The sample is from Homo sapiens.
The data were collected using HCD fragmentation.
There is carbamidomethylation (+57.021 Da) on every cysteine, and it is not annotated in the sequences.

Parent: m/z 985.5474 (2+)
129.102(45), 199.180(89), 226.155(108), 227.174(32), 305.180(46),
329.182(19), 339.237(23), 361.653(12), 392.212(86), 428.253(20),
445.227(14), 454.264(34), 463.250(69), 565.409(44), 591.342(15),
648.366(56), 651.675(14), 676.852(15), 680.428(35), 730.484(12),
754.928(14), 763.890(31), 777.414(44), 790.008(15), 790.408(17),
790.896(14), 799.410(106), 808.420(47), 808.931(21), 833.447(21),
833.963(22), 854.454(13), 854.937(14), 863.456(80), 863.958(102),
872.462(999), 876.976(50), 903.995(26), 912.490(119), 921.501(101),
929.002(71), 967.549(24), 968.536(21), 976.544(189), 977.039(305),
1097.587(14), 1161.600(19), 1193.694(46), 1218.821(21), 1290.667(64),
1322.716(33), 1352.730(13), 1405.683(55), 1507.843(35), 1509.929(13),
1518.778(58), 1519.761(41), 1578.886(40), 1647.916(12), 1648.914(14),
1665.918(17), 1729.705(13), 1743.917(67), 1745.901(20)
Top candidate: LLPKLDELRDEGKASSAK
ID confidence: near certain
Molecular formula: C85H148N24O29; Monoisotopic mass: 1969.0844 Da; Mass error: -2.1 ppm; Share of listed intensity explained: 82%; Taxon: Homo sapiens; Precursor neutral mass: 1969.080 Da; Order not shown by the fragments: P3-K4, L8-D10
Explained peaks:
mz,ion
305.180,y3
392.212,y4
463.250,y5
591.342,y6
648.366,y7
777.414,y8
1161.600,y11
1290.667,y12
1405.683,y13
1518.778,y14
1743.917,y16
872.462,y16(2+)
929.002,y17(2+)
227.174,b2
565.409,b5
680.428,b6
1193.694,b10
1322.716,b11
1507.843,b13
1578.886,b14
1665.918,b15
833.447,b15(2+)
876.976,b16(2+)
912.490,b17(2+)
129.102,y1-H2O
863.456,y16-H2O(2+)
863.958,y16-NH3(2+)
1647.916,b15-H2O
1648.914,b15-NH3
903.995,b17-NH3(2+)
199.180,a2
976.544,parent-H2O(2+)
977.039,parent-NH3(2+)
226.155,int(PK)
339.237,int(LPK)
454.264,int(PKLD)